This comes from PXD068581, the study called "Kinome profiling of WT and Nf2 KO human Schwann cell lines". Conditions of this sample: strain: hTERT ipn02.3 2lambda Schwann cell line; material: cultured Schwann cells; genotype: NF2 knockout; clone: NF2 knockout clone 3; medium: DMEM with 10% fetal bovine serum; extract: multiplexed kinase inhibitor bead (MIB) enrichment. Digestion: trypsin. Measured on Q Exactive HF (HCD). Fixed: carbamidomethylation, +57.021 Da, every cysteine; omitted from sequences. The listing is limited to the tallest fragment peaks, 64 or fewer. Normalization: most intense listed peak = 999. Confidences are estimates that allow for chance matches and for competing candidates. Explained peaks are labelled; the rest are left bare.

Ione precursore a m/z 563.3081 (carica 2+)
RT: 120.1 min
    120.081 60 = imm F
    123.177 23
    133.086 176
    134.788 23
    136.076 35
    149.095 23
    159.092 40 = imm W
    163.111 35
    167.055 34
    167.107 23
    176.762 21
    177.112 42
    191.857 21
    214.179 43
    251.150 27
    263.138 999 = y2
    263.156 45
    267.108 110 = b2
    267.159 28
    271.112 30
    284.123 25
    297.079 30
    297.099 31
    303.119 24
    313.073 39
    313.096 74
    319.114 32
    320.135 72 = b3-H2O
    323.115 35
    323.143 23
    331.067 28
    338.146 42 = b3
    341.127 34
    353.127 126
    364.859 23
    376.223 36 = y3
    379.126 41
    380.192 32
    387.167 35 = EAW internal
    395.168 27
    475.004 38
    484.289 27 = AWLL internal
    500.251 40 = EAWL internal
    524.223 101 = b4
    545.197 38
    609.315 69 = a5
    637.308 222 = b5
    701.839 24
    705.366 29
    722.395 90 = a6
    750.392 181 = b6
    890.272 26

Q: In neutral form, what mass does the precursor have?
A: 1124.602 Da = 2 × (m/z − 1.00728).

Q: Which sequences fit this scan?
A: HEAWLLLPF (firm)

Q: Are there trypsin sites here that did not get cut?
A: None.